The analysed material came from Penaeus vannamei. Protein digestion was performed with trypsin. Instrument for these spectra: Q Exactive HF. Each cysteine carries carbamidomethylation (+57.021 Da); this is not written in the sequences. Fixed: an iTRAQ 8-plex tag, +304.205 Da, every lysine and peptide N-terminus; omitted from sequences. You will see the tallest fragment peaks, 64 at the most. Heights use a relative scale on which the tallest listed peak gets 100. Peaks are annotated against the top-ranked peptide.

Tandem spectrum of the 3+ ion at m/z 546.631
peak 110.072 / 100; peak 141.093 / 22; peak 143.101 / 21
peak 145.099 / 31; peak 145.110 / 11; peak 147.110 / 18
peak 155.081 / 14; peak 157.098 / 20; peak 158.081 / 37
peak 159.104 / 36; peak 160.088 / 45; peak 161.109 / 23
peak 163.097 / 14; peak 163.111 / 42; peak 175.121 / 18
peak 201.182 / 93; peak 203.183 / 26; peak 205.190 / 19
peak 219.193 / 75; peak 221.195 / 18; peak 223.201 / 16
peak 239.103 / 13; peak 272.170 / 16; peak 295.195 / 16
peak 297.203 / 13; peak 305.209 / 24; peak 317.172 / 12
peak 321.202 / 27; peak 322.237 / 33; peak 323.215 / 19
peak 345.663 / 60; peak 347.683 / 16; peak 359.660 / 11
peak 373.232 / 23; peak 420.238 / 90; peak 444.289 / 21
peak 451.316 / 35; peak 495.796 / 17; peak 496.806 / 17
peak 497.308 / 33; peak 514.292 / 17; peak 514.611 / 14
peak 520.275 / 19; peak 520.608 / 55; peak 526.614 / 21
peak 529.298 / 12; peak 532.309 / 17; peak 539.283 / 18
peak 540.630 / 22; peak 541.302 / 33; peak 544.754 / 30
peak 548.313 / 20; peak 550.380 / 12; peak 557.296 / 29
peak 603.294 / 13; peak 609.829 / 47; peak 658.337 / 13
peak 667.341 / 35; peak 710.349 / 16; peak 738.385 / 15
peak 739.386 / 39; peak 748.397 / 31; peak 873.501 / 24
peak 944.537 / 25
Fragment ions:
y1 451.316
y2 550.380
y5 873.501
y6 944.537
y7(2+) 541.302
y8(2+) 609.829
b1 420.238
b2 557.296
b3(2+) 347.683
b7(2+) 544.754
b2-H2O 539.283
a2 529.298
prec-H2O(3+) 540.630
imm. H 110.072
Possible peptides:
#1 DHHAATEVK and a sodium ion in place of a proton (+21.982 Da), position not fixed by the fragments: 90%
Source protein: Spectrin alpha chain (C7M84_018870, A0A3R7LUE4) | Taxon: Penaeus vannamei | Precursor neutral mass: 1636.871 Da